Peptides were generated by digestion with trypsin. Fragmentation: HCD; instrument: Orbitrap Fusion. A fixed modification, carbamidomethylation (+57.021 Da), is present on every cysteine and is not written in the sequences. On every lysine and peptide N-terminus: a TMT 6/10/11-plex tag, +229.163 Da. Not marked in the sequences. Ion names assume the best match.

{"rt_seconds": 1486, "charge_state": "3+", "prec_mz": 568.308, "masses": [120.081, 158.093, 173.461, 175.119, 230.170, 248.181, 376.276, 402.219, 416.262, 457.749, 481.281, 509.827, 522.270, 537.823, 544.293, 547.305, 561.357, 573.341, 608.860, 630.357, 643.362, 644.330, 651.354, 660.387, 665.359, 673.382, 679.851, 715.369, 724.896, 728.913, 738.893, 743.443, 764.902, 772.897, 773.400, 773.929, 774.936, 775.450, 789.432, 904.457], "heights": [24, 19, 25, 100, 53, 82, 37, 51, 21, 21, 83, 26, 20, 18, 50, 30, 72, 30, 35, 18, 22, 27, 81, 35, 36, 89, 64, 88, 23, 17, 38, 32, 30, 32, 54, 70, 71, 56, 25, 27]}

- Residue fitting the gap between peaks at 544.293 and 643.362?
  The step is 99.069; valine (V) has residue mass 99.068 and matches it.

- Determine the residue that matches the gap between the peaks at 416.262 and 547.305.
  With a residue mass of 131.040, methionine (M) matches the gap of 131.043.

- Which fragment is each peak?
  y1 +R 175.119, y4 +AAV 416.262, y5 +M 547.305, y6 +L 660.387, y7 +E 789.432, y8 +D 904.457, y12^2 651.354, b2 +GD 402.219, b4 +AA 544.293, b5 +V 643.362, b7^2 +RD 457.749, b8^2 +E 522.270, b10^2 +LM 644.330, b11^2 +A 679.851, b12^2 +A 715.369, b13^2 +V 764.902, y1-17 158.093, tag ion 230.170

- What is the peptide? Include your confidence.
  1) GDAAVRDELMAAVR | 99%

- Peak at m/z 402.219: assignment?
  m/z 402.219, ion b2, the first 2 residues (GD), charge 1+.

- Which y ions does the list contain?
  y1, y4, y5, y6, y7, y8 and y12.

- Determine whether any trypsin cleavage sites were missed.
  Yes; the enzyme missed 1, after R6.

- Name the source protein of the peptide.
  26S proteasome non-ATPase regulatory subunit 6 (PSMD6, Q15008), residues 33 to 46.